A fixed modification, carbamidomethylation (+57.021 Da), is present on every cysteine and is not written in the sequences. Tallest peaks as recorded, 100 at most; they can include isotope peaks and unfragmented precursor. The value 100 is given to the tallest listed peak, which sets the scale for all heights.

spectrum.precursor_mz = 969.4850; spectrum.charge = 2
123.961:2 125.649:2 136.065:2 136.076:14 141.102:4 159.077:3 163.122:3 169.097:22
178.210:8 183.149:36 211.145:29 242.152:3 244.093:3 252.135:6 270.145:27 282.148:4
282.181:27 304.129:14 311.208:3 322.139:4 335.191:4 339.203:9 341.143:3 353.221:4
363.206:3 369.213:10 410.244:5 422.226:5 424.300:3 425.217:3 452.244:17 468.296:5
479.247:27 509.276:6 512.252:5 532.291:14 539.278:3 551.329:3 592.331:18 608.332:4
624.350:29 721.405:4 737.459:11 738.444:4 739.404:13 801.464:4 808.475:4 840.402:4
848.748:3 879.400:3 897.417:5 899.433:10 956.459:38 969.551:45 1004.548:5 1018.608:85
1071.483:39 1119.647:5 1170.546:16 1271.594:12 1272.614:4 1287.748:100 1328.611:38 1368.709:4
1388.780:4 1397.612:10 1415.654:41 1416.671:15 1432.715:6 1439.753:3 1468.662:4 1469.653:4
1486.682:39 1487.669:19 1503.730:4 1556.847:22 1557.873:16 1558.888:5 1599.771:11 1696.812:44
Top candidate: AGIPLASGTVDGCFIGSSTK - 99%
Modified residues: only the fixed ones
Molecular formula: C83H136N22O29S
Error: -0.5 ppm
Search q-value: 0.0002
Protein: Methylosome protein 50-like (LOC113504424, A0A7E5WP55)
Residues the ladder does not order: A1-I3, S18-K20
Peak assignments: 1696.812 is y17 | 1415.654 is y14 | 1071.483 is y10 | 1486.682 is y15 | 1328.611 is y13 | 956.459 is y9 | 479.247 is y5 | 282.181 is int PLA | 592.331 is y6 | 1170.546 is y11 | 739.404 is y7 | 1271.594 is y12 | 1599.771 is y16 | 369.213 is int PLAS | 899.433 is y8 | 339.203 is b4 | 422.226 is y4 | 840.402 is y17-NH3 2+ | 335.191 is y3 | 1468.662 is y15-H2O | 1469.653 is y15-H2O isotope | 311.208 is a4 | 242.152 is b3

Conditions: The study's record names Spodoptera frugiperda and Trichoplusia ni. Experimental condition: strain: High Five; material: cells; extract: tryptic peptides, high pH reversed-phase prefractionated; method: MaxQuant Andromeda peak list, HCD FTMS. The protease used was trypsin. Peaks come from MaxQuant's processed lists, in which most multiply charged fragments are given as 1+.